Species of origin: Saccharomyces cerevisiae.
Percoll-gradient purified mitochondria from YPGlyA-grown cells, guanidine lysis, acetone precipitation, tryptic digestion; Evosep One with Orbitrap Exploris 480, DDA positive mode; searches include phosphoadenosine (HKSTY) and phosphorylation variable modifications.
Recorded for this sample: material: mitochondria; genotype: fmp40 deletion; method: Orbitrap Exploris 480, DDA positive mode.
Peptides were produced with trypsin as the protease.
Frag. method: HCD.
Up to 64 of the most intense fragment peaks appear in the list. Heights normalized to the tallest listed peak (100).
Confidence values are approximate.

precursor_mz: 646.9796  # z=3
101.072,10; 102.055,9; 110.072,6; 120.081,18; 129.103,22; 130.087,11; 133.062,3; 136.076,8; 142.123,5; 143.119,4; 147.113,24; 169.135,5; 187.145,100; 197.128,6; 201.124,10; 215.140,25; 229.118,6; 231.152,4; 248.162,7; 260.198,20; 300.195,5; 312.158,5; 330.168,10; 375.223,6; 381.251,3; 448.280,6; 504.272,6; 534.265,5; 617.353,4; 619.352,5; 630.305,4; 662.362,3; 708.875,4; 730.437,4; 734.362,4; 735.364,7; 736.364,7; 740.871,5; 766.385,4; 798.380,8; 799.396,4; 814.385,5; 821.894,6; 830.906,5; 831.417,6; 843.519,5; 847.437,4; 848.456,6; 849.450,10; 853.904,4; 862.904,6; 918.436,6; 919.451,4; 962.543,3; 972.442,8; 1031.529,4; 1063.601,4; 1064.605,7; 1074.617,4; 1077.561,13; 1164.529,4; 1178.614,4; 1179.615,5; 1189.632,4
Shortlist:
  TLEDGSM[+15.9949]DTDKLIEDIK: 99%
Precursor error: +1.6 ppm
Share of listed intensity explained: 55%
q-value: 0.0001
From protein: Ubiquinone biosynthesis monooxygenase COQ6, mitochondrial (COQ6, P53318)
Protein positions: 303-319
Measured neutral mass: 1937.917 Da
Labelled peaks: E immonium = 102.055, y1-18 = 129.103, y1-17 = 130.087, y1 = 147.113, a2 = 187.145, b2-18 = 197.128, int. DI-28 = 201.124, b2 = 215.140, int. DI = 229.118, y2 = 260.198, y3 = 375.223, y4 = 504.272, y5 = 617.353, y6 = 730.437, y13^2 = 740.871, y14-64^2 = 766.385, y14^2 = 798.380, y15-64^2 = 830.906, y15-18^2 = 853.904, y15^2 = 862.904, y16^2 = 919.451, y9 = 1074.617, y10 = 1189.632